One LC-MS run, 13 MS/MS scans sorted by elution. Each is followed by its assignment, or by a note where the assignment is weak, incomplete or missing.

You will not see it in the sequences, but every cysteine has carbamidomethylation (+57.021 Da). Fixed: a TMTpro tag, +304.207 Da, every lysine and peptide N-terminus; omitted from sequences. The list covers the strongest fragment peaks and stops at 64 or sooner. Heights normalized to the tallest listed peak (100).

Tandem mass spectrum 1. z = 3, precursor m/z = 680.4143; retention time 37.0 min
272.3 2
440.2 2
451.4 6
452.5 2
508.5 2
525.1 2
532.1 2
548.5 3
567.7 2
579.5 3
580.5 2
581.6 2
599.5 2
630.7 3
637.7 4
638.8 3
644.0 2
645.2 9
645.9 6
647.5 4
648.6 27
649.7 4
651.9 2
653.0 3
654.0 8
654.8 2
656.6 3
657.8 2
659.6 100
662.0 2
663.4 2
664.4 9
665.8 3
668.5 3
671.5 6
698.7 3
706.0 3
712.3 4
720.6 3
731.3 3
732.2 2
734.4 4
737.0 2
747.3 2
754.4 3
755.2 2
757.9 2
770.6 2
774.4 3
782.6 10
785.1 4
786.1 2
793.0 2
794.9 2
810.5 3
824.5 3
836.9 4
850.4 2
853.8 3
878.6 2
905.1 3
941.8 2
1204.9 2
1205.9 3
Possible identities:
- LAEEMLGLARSLK 30%
Neutral mass: 2038.221 Da
Fragment matches:
  451.4 y1
  452.5 y1 isotope

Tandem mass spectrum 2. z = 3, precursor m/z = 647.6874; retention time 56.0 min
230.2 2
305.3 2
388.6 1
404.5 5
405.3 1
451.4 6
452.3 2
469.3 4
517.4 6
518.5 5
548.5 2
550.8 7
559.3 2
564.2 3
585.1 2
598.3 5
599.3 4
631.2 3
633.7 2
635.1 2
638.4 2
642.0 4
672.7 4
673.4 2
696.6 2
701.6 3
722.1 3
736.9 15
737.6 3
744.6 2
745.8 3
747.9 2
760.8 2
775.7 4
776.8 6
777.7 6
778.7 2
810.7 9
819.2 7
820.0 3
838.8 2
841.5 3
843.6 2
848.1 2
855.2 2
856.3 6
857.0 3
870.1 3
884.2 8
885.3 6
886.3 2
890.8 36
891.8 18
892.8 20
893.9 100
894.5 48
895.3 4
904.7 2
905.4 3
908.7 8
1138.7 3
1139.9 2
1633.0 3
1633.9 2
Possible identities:
- SKFENEEFFR 90%
Intensity explained: 12%
Cleavages seen: 6 of 9
Neutral mass: 1940.040 Da
Residues the ladder does not order: K2-E4, N5-E6
Fragment matches:
  305.3 y2-NH3
  469.3 y3
  598.3 y4
  672.7 b6 2+
  736.9 b7 2+
  775.7 y9 2+
  810.7 b8 2+
  841.5 y6
  884.2 b9 2+

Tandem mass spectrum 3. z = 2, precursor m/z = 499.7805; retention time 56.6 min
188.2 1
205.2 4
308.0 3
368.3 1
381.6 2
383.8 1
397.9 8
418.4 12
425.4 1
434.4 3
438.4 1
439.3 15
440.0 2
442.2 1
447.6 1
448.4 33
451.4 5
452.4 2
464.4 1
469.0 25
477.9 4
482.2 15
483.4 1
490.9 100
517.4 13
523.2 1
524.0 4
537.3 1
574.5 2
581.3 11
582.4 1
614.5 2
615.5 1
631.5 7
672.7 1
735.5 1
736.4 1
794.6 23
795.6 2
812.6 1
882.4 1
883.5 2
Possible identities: not identified
Neutral mass: 997.546 Da

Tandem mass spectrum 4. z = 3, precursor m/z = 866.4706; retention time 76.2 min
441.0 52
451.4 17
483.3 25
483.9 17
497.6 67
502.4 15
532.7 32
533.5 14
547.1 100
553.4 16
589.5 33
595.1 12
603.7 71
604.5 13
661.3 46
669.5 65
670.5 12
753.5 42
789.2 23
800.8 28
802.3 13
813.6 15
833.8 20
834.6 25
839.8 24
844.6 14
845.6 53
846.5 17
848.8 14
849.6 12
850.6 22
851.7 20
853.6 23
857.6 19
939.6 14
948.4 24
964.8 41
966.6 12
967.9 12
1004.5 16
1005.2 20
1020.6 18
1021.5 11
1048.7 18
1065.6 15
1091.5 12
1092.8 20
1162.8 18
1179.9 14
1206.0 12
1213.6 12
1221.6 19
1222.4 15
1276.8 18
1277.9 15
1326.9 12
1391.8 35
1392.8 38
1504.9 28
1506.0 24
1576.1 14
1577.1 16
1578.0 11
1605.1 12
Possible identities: unidentified
Neutral mass: 2596.390 Da

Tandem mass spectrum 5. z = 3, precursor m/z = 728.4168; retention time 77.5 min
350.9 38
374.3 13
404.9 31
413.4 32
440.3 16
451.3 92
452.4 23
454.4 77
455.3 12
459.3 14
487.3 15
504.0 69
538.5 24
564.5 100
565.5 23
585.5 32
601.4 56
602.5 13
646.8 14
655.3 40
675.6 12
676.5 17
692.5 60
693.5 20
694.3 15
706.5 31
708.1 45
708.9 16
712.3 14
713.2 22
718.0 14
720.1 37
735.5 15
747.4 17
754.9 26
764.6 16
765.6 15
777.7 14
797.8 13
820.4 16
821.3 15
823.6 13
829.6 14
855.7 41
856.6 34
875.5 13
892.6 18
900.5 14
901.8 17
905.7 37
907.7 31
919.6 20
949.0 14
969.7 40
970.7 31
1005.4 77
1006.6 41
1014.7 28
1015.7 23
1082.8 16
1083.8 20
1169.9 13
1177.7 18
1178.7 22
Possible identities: unassigned
Neutral mass: 2182.229 Da

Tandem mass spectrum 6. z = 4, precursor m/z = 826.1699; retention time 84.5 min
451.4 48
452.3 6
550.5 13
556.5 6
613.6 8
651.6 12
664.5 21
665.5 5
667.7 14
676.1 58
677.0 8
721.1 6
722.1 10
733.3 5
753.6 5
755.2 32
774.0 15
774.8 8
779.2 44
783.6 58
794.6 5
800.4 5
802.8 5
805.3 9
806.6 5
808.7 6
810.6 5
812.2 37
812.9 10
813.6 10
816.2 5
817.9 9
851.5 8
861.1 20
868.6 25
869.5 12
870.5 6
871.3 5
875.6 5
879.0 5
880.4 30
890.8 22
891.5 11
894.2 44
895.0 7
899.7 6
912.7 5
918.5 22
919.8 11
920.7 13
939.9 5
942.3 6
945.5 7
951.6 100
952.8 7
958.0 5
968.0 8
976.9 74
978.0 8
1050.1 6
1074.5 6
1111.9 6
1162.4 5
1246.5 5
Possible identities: unassigned
Neutral mass: 3300.650 Da

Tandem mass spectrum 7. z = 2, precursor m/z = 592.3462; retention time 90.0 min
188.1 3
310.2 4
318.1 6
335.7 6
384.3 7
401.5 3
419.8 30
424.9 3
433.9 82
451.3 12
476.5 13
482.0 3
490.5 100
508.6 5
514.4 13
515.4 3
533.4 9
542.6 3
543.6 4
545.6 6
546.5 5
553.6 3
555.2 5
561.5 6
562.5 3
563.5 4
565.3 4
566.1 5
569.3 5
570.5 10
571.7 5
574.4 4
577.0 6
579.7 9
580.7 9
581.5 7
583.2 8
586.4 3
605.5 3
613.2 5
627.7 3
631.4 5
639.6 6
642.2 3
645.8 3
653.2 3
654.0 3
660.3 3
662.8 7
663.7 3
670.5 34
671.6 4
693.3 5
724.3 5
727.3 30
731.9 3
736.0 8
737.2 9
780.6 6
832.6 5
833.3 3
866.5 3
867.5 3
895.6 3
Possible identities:
- LDHPVLW 40%
Neutral mass: 1182.678 Da
Fragment matches:
  318.1 y2
  433.9 b5 2+
  490.5 b6 2+
  514.4 y4
  533.4 b2
  670.5 b3
  671.6 b3 isotope
  866.5 b5

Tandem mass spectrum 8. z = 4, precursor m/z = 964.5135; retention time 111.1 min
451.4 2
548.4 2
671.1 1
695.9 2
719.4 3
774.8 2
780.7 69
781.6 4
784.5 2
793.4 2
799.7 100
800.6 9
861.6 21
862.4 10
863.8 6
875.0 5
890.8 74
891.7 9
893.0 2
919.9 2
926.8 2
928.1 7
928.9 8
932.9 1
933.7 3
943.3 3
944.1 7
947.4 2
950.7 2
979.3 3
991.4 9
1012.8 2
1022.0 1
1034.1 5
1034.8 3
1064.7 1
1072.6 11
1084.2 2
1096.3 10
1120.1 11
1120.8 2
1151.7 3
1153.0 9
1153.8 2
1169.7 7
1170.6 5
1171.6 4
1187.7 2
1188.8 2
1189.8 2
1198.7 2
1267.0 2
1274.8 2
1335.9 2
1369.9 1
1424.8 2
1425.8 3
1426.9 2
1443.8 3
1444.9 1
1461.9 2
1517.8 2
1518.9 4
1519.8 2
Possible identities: no confident match
Neutral mass: 3854.025 Da

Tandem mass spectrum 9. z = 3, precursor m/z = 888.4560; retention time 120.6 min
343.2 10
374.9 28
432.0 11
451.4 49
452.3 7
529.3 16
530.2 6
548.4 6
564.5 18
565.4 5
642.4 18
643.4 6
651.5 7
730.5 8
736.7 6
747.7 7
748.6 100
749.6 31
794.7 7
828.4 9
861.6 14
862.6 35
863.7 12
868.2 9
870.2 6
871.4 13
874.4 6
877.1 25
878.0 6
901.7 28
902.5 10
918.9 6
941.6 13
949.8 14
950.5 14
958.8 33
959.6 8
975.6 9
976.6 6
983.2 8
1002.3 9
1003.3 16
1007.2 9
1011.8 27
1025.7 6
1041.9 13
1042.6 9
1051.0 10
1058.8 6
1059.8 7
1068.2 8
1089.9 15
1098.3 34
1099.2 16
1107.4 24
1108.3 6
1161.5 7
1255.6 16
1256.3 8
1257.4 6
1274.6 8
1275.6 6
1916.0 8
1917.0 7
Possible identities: not identified
Neutral mass: 2662.346 Da

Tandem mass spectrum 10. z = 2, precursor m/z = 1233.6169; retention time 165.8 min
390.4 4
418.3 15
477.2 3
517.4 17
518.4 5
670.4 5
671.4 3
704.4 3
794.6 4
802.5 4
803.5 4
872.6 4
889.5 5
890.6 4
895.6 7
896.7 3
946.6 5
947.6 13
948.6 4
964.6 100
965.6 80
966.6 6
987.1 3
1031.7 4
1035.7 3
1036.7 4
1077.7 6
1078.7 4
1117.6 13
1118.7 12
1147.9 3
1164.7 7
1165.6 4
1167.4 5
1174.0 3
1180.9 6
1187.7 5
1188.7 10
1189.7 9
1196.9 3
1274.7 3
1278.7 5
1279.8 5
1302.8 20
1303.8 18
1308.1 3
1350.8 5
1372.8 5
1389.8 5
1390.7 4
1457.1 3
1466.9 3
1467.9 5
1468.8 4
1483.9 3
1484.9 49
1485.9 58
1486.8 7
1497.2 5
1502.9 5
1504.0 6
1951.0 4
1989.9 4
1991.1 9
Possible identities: unassigned
Neutral mass: 2465.219 Da

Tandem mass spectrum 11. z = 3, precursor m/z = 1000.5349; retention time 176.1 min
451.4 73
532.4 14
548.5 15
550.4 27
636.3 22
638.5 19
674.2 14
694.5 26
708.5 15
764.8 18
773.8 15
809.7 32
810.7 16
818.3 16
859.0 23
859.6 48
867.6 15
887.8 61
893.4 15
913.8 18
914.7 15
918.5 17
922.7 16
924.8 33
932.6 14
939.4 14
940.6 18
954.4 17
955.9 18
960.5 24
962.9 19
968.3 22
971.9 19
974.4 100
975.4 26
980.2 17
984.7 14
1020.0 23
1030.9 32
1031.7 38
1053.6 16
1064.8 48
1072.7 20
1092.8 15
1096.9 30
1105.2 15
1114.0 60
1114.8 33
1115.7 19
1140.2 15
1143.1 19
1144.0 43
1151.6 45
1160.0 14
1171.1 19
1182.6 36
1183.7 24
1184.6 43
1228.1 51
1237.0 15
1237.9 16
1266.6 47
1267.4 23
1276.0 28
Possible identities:
- GPVQVTQVEEDMVMVLMDGSVK 90%
Intensity explained: 29%
Cleavages seen: 8 of 21
Neutral mass: 2998.583 Da
Residues the ladder does not order: G1-V8, E9-V13, M17-D18, G19-S20
Fragment matches:
  451.4 y1
  532.4 y2-H2O
  550.4 y2
  694.5 y4
  809.7 y5 or b12 2+
  859.0 b13 2+
  924.8 b14 2+
  940.6 y6
  974.4 b15 2+
  1030.9 b16 2+
  1053.6 y7
  1114.0 b8
  1114.8 b8 isotope

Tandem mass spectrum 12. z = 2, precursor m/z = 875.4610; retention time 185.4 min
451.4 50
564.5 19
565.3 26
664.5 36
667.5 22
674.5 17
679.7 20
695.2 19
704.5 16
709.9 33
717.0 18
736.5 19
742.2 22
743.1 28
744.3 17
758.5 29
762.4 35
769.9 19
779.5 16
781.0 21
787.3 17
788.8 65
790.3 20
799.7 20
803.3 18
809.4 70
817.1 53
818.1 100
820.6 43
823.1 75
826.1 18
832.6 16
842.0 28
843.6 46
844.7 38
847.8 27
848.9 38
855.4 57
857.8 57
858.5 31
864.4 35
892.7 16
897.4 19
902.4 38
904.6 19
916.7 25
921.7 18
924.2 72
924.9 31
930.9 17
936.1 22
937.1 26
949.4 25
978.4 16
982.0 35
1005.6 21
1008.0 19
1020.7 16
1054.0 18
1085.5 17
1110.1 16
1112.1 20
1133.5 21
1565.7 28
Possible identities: none found
Neutral mass: 1748.907 Da

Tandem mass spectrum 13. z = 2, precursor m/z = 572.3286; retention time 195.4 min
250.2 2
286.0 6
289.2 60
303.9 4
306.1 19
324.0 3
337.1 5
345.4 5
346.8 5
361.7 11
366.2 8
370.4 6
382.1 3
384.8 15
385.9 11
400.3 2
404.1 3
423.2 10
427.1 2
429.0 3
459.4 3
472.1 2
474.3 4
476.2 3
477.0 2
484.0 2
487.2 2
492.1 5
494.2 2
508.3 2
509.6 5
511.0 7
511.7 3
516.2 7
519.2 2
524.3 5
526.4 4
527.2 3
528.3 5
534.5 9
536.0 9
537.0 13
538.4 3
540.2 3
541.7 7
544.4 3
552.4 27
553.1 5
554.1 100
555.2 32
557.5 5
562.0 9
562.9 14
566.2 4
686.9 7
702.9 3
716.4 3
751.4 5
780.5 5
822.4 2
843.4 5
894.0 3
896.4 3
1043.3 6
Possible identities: unidentified
Neutral mass: 1142.643 Da

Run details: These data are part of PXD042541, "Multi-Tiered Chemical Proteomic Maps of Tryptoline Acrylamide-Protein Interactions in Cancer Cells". Biological source: Homo sapiens. The study maps protein targets of stereochemically defined, alkyne-tagged tryptoline acrylamide electrophiles (stereoprobes) in human cancer cells. It combines protein-directed and cysteine-directed activity-based protein profiling of compound-treated cells. Each run appears to combine several compound treatments in one multiplexed sample. Conditions of this sample: strain: Ramos; material: cells. Peptides were produced with trypsin as the protease. The technique used to fragment the peptides was CID. Fragments were measured at unit resolution, so match them within 0.5 m/z.